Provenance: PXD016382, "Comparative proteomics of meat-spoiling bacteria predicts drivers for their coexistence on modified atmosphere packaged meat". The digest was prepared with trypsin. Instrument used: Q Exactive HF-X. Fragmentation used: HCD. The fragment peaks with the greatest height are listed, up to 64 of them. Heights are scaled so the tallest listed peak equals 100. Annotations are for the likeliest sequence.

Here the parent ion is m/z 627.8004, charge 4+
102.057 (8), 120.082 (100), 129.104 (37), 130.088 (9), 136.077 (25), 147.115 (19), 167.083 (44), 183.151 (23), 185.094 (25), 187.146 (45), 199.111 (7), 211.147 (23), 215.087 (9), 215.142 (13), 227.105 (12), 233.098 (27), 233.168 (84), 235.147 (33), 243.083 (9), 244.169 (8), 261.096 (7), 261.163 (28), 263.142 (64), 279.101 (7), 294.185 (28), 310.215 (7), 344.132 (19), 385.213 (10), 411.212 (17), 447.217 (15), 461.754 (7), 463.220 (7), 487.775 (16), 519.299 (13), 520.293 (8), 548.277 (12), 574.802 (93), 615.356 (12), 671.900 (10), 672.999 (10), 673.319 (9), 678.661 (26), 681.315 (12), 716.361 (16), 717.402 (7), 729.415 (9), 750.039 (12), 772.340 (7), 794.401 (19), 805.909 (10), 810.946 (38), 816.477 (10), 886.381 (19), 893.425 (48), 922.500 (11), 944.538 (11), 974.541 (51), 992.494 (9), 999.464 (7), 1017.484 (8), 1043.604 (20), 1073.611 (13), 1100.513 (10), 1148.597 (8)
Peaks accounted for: 102.06 = a1, 120.08 = F immonium, 129.10 = y1-H2O, 130.09 = y1-NH3, 147.12 = y1, 233.10 = a2, 243.08 = b2-H2O, 261.10 = b2, 294.19 = y2, 344.13 = b3-H2O, 461.75 = y7 2+, 574.80 = y9 2+, 678.66 = y17 3+, 681.32 = y5, 716.36 = y18 3+, 750.04 = y19 3+, 794.40 = y6, 805.91 = y13 2+, 922.50 = y7, 1017.48 = y17 2+, 1148.60 = y9
Best hit: EMTLNDGHTFVDPEKIEEEFK (confidence 0.90)
Molecular formula: C110H166N26O39S
Error: +7.9 ppm
Cleavages seen: 10 of 20
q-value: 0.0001
Protein: Threonine--tRNA ligase (thrS, A0AB35FYD6)
Residues: 384-404
Order not fixed by the main ion series: E1-M2, N5-H8, T9-D12, P13-E14